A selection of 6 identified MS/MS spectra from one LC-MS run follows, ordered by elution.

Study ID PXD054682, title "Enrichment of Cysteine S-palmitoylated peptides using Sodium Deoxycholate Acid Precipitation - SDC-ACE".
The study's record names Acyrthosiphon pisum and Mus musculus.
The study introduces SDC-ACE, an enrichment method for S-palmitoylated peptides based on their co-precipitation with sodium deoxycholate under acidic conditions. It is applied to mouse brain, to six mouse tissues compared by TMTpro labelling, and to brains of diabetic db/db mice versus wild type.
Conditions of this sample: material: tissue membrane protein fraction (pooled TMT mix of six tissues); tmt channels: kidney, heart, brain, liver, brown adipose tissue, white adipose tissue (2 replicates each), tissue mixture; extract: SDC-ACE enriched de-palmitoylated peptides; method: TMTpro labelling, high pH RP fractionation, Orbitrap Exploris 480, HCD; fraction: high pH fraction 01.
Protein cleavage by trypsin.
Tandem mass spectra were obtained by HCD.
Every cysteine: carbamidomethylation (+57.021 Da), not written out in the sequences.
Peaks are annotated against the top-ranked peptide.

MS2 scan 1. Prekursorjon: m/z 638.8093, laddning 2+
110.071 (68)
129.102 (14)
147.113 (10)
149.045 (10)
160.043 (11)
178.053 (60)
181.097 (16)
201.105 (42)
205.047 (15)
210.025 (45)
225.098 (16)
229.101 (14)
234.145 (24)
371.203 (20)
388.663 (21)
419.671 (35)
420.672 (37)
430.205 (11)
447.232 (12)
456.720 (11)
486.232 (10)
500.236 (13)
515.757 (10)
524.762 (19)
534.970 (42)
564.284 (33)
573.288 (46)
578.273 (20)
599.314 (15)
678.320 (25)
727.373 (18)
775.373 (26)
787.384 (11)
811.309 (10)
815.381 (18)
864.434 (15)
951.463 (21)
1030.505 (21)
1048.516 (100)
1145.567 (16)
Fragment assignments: {"y9": 1048.516, "immonium H": 110.071, "y10(2+)": 573.288, "a2": 201.105, "y10-18(2+)": 564.284, "int. PSHQLD": 678.320, "y2": 234.145, "y8": 951.463, "y9-18": 1030.505, "y3": 371.203, "y9(2+)": 524.762, "y6": 727.373, "int. SH": 225.098, "y10": 1145.567, "y7": 864.434, "y5": 599.314, "b2": 229.101, "y1-18": 129.102, "y9-18(2+)": 515.757, "y4": 486.232, "y1": 147.113}
First choice: MPPSHQLDHSK (0.99)
Precursor mass error: +0.8 ppm

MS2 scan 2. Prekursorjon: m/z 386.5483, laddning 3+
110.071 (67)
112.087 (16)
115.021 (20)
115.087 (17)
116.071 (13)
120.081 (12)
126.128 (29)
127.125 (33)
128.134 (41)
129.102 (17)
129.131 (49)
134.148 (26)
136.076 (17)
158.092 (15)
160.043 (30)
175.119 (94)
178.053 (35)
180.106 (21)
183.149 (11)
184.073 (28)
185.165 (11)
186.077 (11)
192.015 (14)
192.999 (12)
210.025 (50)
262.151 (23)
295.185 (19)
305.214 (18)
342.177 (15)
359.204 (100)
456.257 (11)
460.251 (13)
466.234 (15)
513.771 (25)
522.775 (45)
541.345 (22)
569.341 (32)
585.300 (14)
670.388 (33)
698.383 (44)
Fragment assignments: {"y3": 359.204, "y1": 175.119, "y9(2+)": 522.775, "b6": 698.383, "a6": 670.388, "b5": 569.341, "y9-18(2+)": 513.771, "y2": 262.151, "a5": 541.345, "y3(2+)": 180.106, "immonium R-17": 112.087, "y1-17": 158.092, "y3-17": 342.177, "y8(2+)": 466.234, "y4": 460.251, "int. LRGE": 456.257}
First choice: LLRGEETPSR (0.99)
Precursor mass error: +2.6 ppm

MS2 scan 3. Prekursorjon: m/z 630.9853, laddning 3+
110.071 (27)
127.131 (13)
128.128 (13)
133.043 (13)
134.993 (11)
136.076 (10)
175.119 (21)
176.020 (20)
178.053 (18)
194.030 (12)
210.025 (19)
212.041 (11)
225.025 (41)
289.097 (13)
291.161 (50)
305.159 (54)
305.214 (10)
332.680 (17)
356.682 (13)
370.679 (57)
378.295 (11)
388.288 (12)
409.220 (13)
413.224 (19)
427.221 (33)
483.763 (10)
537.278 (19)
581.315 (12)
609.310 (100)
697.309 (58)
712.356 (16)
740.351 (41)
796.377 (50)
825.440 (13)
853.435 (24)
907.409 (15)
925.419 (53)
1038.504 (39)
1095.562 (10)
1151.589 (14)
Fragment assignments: {"b5": 609.310, "y5": 697.309, "b6(2+)": 370.679, "b5(2+)": 305.159, "y7": 925.419, "y6": 796.377, "b6": 740.351, "y8": 1038.504, "b7(2+)": 427.221, "immonium H": 110.071, "b7": 853.435, "y1": 175.119, "y4": 537.278, "a6": 712.356, "y7-18": 907.409, "y9": 1151.589, "immonium C(cam)": 133.043, "int. CQ": 289.097, "y3": 409.220, "a7": 825.440, "a5": 581.315, "b9": 1095.562, "b8(2+)": 483.763}
First choice: SDRLHMLLEVCQFSR (0.99)
Precursor mass error: +5.3 ppm

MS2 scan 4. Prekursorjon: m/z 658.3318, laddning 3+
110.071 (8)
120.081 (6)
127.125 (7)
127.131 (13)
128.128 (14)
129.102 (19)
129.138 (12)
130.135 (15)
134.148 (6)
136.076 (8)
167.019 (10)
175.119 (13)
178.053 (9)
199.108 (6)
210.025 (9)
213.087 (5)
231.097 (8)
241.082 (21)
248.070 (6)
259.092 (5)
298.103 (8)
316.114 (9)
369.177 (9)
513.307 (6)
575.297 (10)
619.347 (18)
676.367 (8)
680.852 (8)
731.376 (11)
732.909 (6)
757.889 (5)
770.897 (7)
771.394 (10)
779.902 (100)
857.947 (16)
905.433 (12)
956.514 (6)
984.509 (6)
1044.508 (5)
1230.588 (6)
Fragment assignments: {"y13(2+)": 779.902, "b2-18": 241.082, "y15(2+)": 857.947, "y1": 175.119, "y8": 905.433, "y12(2+)": 731.376, "y5": 575.297, "y13-17(2+)": 771.394, "b3": 316.114, "a2": 231.097, "y11(2+)": 680.852, "b3-18": 298.103, "y13-18(2+)": 770.897, "int. PT": 199.108, "y10-17": 1230.588, "b2": 259.092, "y9-17": 1044.508}
First choice: EEGVPTLWRGCIPTMAR (0.99)
Precursor mass error: +3.9 ppm

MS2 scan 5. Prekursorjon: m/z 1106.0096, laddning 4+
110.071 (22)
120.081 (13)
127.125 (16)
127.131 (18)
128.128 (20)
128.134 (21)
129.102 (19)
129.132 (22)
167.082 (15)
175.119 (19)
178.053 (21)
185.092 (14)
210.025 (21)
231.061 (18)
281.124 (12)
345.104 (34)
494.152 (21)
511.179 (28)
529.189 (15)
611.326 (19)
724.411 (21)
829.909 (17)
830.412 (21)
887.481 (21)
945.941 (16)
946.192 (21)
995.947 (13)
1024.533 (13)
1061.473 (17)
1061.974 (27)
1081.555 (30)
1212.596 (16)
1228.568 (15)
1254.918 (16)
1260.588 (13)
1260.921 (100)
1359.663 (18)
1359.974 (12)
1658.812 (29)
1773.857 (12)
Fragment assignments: {"b3": 345.104, "y9": 1081.555, "y14": 1658.812, "b5-18": 511.179, "immonium H": 110.071, "y7": 887.481, "y14(2+) isotope": 830.412, "y6": 724.411, "y5": 611.326, "y1": 175.119, "b2": 231.061, "y11": 1359.663, "y14(2+)": 829.909, "y10": 1212.596, "b5": 529.189, "int. PS-18": 167.082, "int. PS": 185.092, "y32(3+)": 1260.588, "y8": 1024.533, "immonium F": 120.081}
First choice: DDNPSLPPFERPEAEAMCTSFKENPTTFMGHYLHEVAR (0.90)
Precursor mass error: +2.4 ppm

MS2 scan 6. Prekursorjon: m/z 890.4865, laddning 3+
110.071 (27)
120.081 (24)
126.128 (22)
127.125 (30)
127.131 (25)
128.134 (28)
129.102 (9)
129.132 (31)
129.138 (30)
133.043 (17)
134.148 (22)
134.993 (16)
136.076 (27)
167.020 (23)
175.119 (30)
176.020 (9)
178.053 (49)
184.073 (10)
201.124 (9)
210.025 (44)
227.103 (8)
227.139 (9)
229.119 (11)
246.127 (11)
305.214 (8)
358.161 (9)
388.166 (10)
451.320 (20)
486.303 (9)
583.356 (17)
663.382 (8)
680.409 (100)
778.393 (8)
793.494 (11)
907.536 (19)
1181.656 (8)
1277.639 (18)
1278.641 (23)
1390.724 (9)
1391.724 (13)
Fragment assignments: {"y6": 680.409, "y1": 175.119, "immonium H": 110.071, "b11 isotope": 1278.641, "y8": 907.536, "b11": 1277.639, "immonium C(cam)": 133.043, "y5": 583.356, "b12 isotope": 1391.724, "b2": 229.119, "y7": 793.494, "int. CIN": 388.166, "b3": 358.161, "a2": 201.124, "y4": 486.303, "b12": 1390.724, "y6-17": 663.382}
First choice: IDEVLLHQDVDLVCINLPPPLTR (0.90)
Precursor mass error: +4.4 ppm